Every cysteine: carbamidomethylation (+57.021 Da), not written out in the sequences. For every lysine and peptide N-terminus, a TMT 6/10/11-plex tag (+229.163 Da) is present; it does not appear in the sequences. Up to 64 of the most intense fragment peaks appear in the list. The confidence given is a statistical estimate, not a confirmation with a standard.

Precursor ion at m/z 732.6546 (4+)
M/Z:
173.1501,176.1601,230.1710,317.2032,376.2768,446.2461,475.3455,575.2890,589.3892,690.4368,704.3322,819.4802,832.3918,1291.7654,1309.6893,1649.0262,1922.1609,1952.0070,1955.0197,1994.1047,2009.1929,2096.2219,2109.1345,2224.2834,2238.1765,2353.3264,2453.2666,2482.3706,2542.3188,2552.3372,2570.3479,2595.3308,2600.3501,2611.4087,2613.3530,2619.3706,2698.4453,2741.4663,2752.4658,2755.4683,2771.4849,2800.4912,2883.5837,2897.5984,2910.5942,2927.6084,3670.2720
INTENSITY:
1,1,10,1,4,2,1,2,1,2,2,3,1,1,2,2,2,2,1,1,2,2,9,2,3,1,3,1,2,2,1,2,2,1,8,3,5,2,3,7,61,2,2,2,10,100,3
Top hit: SEEEQSSSSVKKDETNVK
P(correct): 99%
Monoisotopic mass: 2926.5907 Da | Error: -0.5 ppm | Cleavages seen: 15 of 17 | Precursor neutral mass: 2926.589 Da
Identified fragments:
- precursor, 2927.61
- tag ion, 230.17
- b13, 2109.13
- y1, 376.28
- b16, 2453.27
- y5, 819.48
- b14, 2238.18
- b4, 704.33
- b3, 575.29
- y13, 2096.22
- y12, 2009.19
- y4, 690.44
- y11, 1922.16
- b2, 446.25
- y8, 1649.03
- y14, 2224.28
- b17, 2552.34
- y17, 2611.41
- y2, 475.35
- y16, 2482.37
- b5, 832.39
- y7, 1291.77
- b1, 317.20
- y15, 2353.33
- y3, 589.39
- b12, 1994.10

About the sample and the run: Source organism: Homo sapiens. Sample conditions: strain: iPSC line with NKX2-1 GFP and SFTPC tdTomato reporters; material: iPSC-derived alveolar epithelial type 2 cells; genotype: doxycycline-inducible KRAS G12D in AAVS1; extract: whole proteome; tmt mix: doxycycline vs vehicle. Digestion protease: trypsin. Spectra from Q Exactive HF-X. Where isotope peaks gave a fragment's charge, it was converted to its singly charged m/z.